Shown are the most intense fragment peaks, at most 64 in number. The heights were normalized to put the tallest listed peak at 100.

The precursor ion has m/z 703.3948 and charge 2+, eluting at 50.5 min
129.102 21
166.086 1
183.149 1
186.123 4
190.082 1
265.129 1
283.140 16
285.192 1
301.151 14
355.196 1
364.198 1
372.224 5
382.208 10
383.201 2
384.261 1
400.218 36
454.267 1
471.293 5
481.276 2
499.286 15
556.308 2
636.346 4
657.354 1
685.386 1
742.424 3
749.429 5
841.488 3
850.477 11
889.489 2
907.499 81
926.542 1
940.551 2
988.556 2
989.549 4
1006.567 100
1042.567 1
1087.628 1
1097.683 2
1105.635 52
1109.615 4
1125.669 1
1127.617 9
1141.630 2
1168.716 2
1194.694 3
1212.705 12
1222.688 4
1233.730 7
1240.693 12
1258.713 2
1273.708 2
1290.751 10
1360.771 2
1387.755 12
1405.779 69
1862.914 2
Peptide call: KGDVVGGTIVGSAVF (40%) / KGDVGVGTIVGSAVF (35%)
Peak assignments (best match): y(1) 166.086; y(9) 850.477; y(10) 907.499; y(11) 1006.567; y(12) 1105.635; b(2) 186.123; b(3) 301.151; b(4) 400.218; b(5) 499.286; b(6) 556.308; b(10) 926.542; b(13) 1141.630; b(14) 1240.693; y(10)-H2O 889.489; y(11)-H2O 988.556; y(12)-H2O 1087.628; b(3)-H2O 283.140; b(4)-H2O 382.208; b(5)-H2O 481.276; b(14)-H2O 1222.688; a(4) 372.224; a(5) 471.293; a(14) 1212.705; parent 1405.779

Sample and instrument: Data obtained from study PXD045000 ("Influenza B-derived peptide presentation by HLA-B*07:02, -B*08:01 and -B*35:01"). In terms of species, the sample is from Homo sapiens. Experimental condition: strain: C1R.B*07:02; material: B-lymphoblastoid cells; genotype: transfected with HLA-B*07:02; treatment: uninfected; extract: HLA class I peptides immunopurified with W6/32 antibody; fraction: pool 3. The samples were not digested with a protease. MS/MS acquired on Q Exactive.